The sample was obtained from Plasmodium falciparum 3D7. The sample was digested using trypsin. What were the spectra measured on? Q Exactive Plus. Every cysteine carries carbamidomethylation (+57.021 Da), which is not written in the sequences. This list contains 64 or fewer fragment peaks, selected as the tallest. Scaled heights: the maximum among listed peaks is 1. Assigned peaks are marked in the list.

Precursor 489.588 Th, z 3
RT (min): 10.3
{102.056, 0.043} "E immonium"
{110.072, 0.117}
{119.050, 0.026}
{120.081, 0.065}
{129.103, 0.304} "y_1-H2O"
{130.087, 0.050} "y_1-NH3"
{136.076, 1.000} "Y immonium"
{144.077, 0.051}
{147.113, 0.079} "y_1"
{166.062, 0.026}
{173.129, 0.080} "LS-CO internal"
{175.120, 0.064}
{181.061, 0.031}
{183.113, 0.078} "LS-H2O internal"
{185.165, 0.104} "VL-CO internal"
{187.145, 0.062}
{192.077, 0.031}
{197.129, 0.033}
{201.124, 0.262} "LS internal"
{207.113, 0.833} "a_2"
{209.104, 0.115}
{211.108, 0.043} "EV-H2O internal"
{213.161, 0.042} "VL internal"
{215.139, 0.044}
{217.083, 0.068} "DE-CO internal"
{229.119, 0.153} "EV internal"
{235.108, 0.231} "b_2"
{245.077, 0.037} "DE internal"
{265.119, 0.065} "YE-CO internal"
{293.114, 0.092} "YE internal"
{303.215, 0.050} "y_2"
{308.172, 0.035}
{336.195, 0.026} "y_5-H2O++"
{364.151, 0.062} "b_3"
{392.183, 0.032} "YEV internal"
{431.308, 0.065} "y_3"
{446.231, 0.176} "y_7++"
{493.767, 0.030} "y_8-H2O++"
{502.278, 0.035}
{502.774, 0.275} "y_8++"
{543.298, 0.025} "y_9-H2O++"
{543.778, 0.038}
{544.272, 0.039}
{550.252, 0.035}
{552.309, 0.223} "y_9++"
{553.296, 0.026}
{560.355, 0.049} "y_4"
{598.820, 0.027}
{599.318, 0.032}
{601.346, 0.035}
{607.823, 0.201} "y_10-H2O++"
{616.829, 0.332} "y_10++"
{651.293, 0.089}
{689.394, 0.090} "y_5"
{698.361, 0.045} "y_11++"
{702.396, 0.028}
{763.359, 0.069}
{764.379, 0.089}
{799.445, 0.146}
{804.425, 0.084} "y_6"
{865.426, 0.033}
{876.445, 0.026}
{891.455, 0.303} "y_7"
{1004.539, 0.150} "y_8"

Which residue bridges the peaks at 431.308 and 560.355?
Spacing 129.047 -> glutamate (E), residue mass 129.043.

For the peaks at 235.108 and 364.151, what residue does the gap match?
Observed 129.043, residue mass 129.043, matched to glutamate (E).

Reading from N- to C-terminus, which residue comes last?
Residue: lysine (K).

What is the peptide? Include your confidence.
AYEVLSDEEKRK, high, 99%

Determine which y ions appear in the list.
y1, y2, y3, y4, y5, y6, y7, y8, y9, y10 and y11.

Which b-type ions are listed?
b2 and b3.

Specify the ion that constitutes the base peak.
m/z 136.076 is identified as Y immonium, representing the immonium ion of tyrosine.

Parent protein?
HSP40, subfamily A (PF3D7_1437900, Q8IL88), residues 71 to 82; the same sequence is also encoded elsewhere (other genes: 2).